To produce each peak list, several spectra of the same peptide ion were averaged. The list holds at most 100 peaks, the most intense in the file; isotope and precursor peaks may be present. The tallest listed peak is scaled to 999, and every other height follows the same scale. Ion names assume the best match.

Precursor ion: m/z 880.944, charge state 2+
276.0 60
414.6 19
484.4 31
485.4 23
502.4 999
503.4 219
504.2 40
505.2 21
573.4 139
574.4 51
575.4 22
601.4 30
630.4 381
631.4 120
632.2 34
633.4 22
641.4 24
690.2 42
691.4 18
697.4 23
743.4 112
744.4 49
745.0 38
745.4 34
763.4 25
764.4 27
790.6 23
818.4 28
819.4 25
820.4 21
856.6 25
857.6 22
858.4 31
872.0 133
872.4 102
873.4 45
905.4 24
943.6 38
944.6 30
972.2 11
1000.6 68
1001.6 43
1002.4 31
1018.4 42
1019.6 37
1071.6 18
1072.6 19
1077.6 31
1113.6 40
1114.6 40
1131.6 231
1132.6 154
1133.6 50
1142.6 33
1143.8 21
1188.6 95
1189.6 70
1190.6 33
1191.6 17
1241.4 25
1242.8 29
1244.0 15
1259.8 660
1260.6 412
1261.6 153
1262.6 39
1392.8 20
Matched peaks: 276.0 is y2 +TR, 502.4 is y4 +PE, 573.4 is y5 +A, 630.4 is y6 +G, 743.4 is y7 +L, 856.6 is y8 +L, 943.6 is y9 +S, 1071.6 is y10 +Q, 1142.6 is y11 +A, 1392.8 is y13 +SY, 690.2 is b7, 818.4 is b8 +Q, 905.4 is b9 +S, 1018.4 is b10 +L, 1131.6 is b11 +L, 1188.6 is b12 +G, 1259.8 is b13 +A, 484.4 is y4-H2O, 601.4 is b6-H2O, 1000.6 is b10-H2O, 1113.6 is b11-H2O, 1114.6 is b11-NH3, 872.0 is prec-H2O++, 503.4 is y4 M+1, 574.4 is y5 M+1, 631.4 is y6 M+1, 744.4 is y7 M+1, 944.6 is y9 M+1, 1132.6 is b11 M+1, 1189.6 is b12 M+1
Putative IDs:
1. Q[Gln->pyro-Glu]ASVSYAQSLLGAPETR (99%)
Elemental formula: C76H121N21O27
Calculated mass: 1759.8741 Da
Intensity explained: 71%
Bond coverage: 10 of 16
Order not fixed by the main ion series: Q1-V4, S5-Y6, P14-E15, T16-R17

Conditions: Species of origin: Danio rerio. The experiment used CID for fragmentation. Fragment tolerance: 0.5 m/z.